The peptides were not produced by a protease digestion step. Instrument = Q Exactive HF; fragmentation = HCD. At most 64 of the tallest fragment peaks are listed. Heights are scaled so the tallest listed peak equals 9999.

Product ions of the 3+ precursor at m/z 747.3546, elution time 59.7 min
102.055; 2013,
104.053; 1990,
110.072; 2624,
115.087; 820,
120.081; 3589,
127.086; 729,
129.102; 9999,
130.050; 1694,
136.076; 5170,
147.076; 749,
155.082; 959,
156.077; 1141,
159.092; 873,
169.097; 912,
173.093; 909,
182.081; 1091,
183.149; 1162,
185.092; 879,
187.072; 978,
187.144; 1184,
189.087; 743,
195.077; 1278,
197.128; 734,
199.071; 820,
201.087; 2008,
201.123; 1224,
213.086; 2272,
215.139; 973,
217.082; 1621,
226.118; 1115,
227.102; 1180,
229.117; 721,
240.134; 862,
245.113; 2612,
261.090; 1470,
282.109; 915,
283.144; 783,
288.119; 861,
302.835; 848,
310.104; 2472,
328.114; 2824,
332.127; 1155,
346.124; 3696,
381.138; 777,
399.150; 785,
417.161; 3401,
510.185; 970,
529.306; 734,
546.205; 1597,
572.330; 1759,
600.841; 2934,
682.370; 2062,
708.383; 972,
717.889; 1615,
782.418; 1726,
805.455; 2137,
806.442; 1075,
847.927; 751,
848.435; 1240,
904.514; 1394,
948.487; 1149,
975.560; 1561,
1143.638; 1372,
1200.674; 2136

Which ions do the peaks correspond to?
a1 at 102.055, M immonium at 104.053, int(GP-CO) at 127.086, b1 at 130.050, Y immonium at 136.076, int(GP) at 155.082, int(PA) at 169.097, int(AE-CO) at 173.093, int(DA) at 187.072, int(TD-CO) at 189.087, int(TD-H2O) at 199.071, int(AE) at 201.087, b2-H2O at 213.086, int(TD) at 217.082, int(GPA) at 226.118, y2-H2O at 227.102, int(PAA) at 240.134, y2 at 245.113, int(EM) at 261.090, int(TDA) at 288.119, b3-H2O at 328.114, int(AEM) at 332.127, b3 at 346.124, b4-H2O at 399.150, b4 at 417.161, y4 at 529.306, b5 at 546.205, y10++ at 572.330, y11++ at 600.841, y12++ at 682.370, y13++ at 717.889, y14++ at 782.418, y6 at 805.455, y15++ at 847.927, y15++ M+1 at 848.435, y7 at 904.514, y8 at 975.560, y11 at 1200.674

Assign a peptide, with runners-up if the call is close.
1. (ac)-STDAEMEAYGPAAVYLRKPE (confidence 0.99)

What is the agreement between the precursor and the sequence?
Taking 747.3562 as the calculated m/z, the error equals -2.1 ppm.

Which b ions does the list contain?
b1, b3, b4 and b5.

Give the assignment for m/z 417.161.
m/z 417.161 is assigned as b4, that is, the first 4 residues (STDA), charge 1+.

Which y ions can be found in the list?
y2, y4, y6, y7, y8, y10, y11, y12, y13, y14 and y15.